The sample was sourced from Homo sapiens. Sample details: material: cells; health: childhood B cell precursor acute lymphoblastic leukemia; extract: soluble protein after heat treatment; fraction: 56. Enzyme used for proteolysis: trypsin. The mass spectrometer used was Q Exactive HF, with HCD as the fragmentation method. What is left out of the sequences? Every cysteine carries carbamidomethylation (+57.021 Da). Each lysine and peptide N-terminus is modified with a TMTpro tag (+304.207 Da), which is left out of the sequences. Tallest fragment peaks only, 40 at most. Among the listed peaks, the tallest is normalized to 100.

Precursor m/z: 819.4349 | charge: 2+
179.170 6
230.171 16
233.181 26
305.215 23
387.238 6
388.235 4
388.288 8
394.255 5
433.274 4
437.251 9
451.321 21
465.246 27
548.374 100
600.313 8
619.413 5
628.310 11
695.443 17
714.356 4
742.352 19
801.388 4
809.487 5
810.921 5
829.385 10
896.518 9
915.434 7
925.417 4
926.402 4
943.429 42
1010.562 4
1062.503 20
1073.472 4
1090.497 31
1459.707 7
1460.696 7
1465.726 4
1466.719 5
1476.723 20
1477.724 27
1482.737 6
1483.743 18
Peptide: CYNSNFPK
ID confidence: 99%
PTMs: only the fixed ones | Chemical formula: C61[13C]14H114N14[15N]4O20S | Intensity explained: 69% | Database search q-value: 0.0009 | From protein: Eukaryotic translation initiation factor 4 gamma 2 (EIF4G2, P78344) | Protein's organism: Homo sapiens | Precursor neutral mass: 1636.855 Da | Termini: one end was not made by the enzyme | Order not fixed by the main ion series: none
Assignments: {"tag ion": 305.215, "a1": 437.251, "y1": 451.321, "b1": 465.246, "y2": 548.374, "a2": 600.313, "b2": 628.310, "y3": 695.443, "a3": 714.356, "b3": 742.352, "a4": 801.388, "y4": 809.487, "precursor-17^2": 810.921, "b4": 829.385, "y5": 896.518, "a5": 915.434, "b5-18": 925.417, "b5-17": 926.402, "b5": 943.429, "y6": 1010.562, "a6": 1062.503, "b6-17": 1073.472, "b6": 1090.497}